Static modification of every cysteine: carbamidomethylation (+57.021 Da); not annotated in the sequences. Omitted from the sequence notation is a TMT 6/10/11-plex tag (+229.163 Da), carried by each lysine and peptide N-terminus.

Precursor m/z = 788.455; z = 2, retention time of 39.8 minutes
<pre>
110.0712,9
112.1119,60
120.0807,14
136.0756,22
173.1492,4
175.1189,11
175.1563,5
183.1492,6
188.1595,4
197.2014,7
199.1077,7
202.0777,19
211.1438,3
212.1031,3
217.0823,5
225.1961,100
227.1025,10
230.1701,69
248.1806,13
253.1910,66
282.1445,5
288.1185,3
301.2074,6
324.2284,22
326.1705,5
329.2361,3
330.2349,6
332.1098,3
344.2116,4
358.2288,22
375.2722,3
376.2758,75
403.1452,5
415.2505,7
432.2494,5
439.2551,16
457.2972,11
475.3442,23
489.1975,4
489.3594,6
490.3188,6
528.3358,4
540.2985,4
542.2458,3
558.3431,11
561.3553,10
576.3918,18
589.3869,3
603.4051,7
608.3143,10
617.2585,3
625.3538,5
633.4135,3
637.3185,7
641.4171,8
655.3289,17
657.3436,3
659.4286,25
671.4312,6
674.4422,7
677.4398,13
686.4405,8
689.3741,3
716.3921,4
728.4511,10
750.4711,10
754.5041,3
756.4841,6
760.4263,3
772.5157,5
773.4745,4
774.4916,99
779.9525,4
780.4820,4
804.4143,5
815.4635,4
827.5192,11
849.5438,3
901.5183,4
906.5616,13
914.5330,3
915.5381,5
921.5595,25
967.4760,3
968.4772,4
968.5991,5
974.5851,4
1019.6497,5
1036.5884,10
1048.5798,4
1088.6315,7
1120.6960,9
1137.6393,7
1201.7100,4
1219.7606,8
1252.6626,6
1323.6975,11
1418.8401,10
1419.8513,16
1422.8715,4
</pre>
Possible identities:
1) NAILIVDFTNAR - probable
Mods: only the fixed ones | Calculated mass: 1574.8983 Da | Intensity explained: 12% | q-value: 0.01 | Order taken from the database: V6-D7, F8-A11
Peaks accounted for:
mz,ion
175.1189,y1 +R
608.3143,y5
1048.5798,y9
344.2116,b1 +N
415.2505,b2 +A
528.3358,b3 +I
641.4171,b4 +L
754.5041,b5 +I
968.5991,b7 +VD
120.0807,immonium F
230.1701,intact tag

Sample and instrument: The sample comes from Chryseobacterium sp. P567. The sample: strain: WX1; material: cells; time: 24 h; medium: doxycycline degradation medium. Proteolytic enzyme: trypsin. Measured on Orbitrap Exploris 480 (HCD).